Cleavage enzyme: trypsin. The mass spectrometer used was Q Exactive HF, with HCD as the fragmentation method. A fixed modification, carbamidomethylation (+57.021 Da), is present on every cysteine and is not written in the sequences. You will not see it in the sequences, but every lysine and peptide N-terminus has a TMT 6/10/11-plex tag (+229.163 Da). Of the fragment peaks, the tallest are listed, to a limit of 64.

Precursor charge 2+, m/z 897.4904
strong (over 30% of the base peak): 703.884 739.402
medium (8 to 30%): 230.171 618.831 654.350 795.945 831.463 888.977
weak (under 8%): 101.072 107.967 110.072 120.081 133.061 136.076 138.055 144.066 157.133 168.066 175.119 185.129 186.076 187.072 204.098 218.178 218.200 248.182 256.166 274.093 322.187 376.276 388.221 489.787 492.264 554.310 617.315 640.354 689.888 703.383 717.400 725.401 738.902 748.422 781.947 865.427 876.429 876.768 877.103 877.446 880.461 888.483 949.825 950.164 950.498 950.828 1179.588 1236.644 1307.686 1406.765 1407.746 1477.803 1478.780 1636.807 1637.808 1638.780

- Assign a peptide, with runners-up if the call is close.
  FDKEEEAVAIAN
Probability correct: 99%

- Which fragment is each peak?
  120.081: imm(F), 133.061: y1, 157.133: AI-28 internal, 185.129: AI internal, 187.072: y2-17, 204.098: y2, 230.171: intact tag, 256.166: AIA internal, 388.221: y4, 492.264: b2, 618.831: b6^2, 654.350: b7^2, 703.884: b8^2, 739.402: b9^2, 795.945: b10^2, 831.463: b11^2, 888.483: precursor-18^2, 888.977: precursor-17^2, 1236.644: b6, 1307.686: b7, 1406.765: b8, 1477.803: b9

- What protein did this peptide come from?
  Succinate-semialdehyde dehydrogenase, mitochondrial (Aldh5a1, P51650), residues 437 to 448.

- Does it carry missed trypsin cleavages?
  Cleavage did not occur after K3; the total is 1.

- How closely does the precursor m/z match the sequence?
  With a calculated m/z of 897.4879, the error comes to +2.8 ppm.